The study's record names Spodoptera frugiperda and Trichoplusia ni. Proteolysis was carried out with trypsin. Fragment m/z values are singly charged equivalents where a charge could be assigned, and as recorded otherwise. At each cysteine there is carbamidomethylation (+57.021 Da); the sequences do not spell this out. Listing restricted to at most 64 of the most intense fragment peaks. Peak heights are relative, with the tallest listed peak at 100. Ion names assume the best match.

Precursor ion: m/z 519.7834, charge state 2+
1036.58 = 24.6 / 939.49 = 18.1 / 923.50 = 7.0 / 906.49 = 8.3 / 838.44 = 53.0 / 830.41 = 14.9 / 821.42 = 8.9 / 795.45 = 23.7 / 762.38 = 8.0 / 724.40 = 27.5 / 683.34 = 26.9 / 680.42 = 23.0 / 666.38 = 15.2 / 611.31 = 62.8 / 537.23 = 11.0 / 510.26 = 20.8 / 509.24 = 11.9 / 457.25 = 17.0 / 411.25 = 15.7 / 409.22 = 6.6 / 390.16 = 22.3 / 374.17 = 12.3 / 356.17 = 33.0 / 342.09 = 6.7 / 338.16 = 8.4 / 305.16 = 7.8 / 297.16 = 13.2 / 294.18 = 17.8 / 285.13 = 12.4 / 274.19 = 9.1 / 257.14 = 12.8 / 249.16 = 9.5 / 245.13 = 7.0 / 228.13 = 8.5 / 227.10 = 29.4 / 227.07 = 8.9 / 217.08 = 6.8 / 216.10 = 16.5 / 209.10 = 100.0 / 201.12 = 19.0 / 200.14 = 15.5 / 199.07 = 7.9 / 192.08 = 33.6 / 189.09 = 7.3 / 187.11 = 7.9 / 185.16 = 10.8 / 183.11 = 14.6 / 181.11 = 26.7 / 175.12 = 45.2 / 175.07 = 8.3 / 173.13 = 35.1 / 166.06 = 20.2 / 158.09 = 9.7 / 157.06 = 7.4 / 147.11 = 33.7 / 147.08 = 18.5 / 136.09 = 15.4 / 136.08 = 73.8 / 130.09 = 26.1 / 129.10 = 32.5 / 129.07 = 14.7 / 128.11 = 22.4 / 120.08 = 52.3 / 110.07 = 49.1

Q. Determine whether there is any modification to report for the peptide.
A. None.

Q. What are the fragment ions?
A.
175.12: y1 +R
409.22: y3 +SF
611.31: y5 +TT
724.40: y6 +L
838.44: y7 +N
939.49: y8 +T
201.12: b2 +VT
158.09: y1-NH3
305.16: y2-NH3
821.42: y7-NH3
183.11: b2-H2O
297.16: b3-H2O
173.13: a2
120.08: F immonium

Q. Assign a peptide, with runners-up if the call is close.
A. VTNLTTSFR
Confidence: 0.99
Other contenders: -

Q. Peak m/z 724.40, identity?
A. m/z 724.40 corresponds to y6, i.e. the last 6 residues (LTTSFR), charge 1+.

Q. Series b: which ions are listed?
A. b2.

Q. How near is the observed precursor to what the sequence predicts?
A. m/z calculated: 519.7826. Resulting error: +1.6 ppm.